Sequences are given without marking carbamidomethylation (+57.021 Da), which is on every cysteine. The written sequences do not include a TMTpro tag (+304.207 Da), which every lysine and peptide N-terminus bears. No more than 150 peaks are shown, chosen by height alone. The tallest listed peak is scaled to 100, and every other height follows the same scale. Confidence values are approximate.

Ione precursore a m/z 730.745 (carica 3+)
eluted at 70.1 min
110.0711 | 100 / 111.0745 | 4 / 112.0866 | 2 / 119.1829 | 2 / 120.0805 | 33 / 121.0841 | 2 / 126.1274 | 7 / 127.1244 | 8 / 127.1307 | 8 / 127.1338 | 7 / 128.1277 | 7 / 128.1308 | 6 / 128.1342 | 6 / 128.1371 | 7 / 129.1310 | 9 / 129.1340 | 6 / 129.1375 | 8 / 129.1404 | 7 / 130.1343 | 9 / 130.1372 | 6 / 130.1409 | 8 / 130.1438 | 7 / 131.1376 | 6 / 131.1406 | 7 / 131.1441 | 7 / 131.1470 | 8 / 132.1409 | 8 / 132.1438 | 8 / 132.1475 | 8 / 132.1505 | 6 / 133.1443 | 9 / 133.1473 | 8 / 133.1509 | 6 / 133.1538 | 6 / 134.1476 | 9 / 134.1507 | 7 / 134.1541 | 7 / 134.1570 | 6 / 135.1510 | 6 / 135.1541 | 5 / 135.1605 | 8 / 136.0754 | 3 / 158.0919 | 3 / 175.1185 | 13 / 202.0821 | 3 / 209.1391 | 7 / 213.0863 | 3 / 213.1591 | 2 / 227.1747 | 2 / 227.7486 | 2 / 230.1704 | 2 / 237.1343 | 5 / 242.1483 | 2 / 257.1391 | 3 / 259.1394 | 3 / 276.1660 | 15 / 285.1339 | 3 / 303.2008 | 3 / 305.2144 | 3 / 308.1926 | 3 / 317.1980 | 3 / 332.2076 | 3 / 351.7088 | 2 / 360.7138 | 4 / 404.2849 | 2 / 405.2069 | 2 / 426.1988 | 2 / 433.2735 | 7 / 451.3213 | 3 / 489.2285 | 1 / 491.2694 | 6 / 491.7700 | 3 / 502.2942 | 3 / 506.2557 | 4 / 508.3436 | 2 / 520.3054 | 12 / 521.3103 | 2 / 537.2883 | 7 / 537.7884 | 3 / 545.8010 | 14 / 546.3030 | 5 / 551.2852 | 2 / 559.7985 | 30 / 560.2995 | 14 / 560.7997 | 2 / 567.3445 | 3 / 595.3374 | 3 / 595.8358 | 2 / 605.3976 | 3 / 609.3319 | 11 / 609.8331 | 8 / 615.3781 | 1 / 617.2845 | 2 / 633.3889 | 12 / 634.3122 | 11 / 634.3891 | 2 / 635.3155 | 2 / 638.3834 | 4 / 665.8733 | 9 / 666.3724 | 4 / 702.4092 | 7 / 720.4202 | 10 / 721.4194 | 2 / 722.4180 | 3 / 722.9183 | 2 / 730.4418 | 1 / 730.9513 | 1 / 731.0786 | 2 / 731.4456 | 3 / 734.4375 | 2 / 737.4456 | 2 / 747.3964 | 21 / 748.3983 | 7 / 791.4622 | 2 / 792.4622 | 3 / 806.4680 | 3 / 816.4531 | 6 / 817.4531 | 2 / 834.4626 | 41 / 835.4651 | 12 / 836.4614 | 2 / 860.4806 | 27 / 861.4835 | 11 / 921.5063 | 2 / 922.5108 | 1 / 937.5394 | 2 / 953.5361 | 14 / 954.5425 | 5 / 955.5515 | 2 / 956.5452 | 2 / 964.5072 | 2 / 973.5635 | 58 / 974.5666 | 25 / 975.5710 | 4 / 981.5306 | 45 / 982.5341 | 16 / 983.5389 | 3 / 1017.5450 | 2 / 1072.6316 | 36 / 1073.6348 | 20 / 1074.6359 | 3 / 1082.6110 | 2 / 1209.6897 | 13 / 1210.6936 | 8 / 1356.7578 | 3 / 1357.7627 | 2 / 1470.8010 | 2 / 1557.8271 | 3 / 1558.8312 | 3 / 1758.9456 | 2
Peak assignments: imm(H) at 110.0711, y(8) at 973.5635, b(6) at 981.5306, b(5) at 834.4626, y(9) at 1072.6316, imm(F) at 120.0805, b(7)^2+ at 559.7985, y(7) at 860.4806, y(8) 13C at 974.5666, y(6) at 747.3964, y(9) 13C at 1073.6348, b(6) 13C at 982.5341, y(2) at 276.1660, b(7)^2+ 13C at 560.2995, a(6) at 953.5361, y(10) at 1209.6897, y(1) at 175.1185, b(3) at 633.3889, b(2) at 520.3054, b(5) 13C at 835.4651, b(8)^2+ at 609.3319, y(7) 13C at 861.4835, y(5) at 634.3122, b(4) at 720.4202, reporter at 134.1476, reporter at 129.1310, b(9)^2+ at 665.8733, reporter at 130.1343, reporter at 133.1443, reporter at 132.1438, reporter at 127.1244, y(10) 13C at 1210.6936, b(8)^2+ 13C at 609.8331, reporter at 135.1605, reporter at 131.1470, reporter at 133.1473, reporter at 127.1307, reporter at 132.1409, reporter at 130.1409, reporter at 129.1375, reporter at 132.1475, reporter at 126.1274, reporter at 130.1438, reporter at 131.1406, reporter at 129.1404, reporter at 128.1277, b(1) at 433.2735, reporter at 131.1441, reporter at 134.1541, HV-CO internal at 209.1391, reporter at 128.1371, reporter at 134.1507, y(6) 13C at 748.3983, b(4)-H2O at 702.4092, reporter at 127.1338, reporter at 128.1342, reporter at 133.1509, reporter at 134.1570, reporter at 130.1372, reporter at 128.1308, reporter at 129.1340, reporter at 133.1538, b(5)-H2O at 816.4531, reporter at 132.1505, reporter at 135.1510, reporter at 131.1376, HV internal at 237.1343, reporter at 135.1541, a(6) 13C at 954.5425, y(4) at 506.2557, y(8) 13C2 at 975.5710, b(9)^2+ 13C at 666.3724, imm(H) 13C at 111.0745, y(2)-NH3 at 259.1394, b(2)-H2O at 502.2942, y(13) at 1557.8271, a(5) at 806.4680, y(1)-NH3 at 158.0919, y(11) at 1356.7578, b(6) 13C2 at 983.5389, FH-CO internal at 257.1391, y(13) 13C at 1558.8312, SN internal at 202.0821, FH internal at 285.1339, intact tag at 305.2144, b(10)^2+ at 722.4180, y(9) 13C2 at 1074.6359, a(3) at 605.3976, b(7)-NH3^2+ at 551.2852, y(5)-NH3 at 617.2845, imm(F) 13C at 121.0841, b(2) 13C at 521.3103, b(5)-H2O 13C at 817.4531, y(12) at 1470.8010, LL internal at 227.1747, b(3) 13C at 634.3891, imm(R-NH3) at 112.0866, y(8)-NH3 at 956.5452, LQ internal at 242.1483, y(3) at 405.2069, y(5) 13C at 635.3155, y(11) 13C at 1357.7627, b(6)-NH3 at 964.5072, a(6) 13C2 at 955.5515, b(4) 13C at 721.4194, b(7)^2+ 13C2 at 560.7997, VL internal at 213.1591, b(10)^2+ 13C at 722.9183, b(5) 13C2 at 836.4614, y(4)-NH3 at 489.2285, b(3)-H2O at 615.3781
First choice: QSISNFHVLLLQTETR
Est. probability: 99%
PTMs: only the fixed ones
Molecular formula: C91[13C]7H161N25[15N]2O29
Calculated monoisotopic mass: 2189.2129 Da
Share of listed intensity explained: 90%
Protein: Formin-binding protein 4 (FNBP4, Q8N3X1)
Residues: 549-564

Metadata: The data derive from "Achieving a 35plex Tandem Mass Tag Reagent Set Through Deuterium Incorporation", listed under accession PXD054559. In terms of species, the sample is from Homo sapiens. Sample conditions: material: cells. The peptides result from digestion with trypsin. Fragmentation = HCD.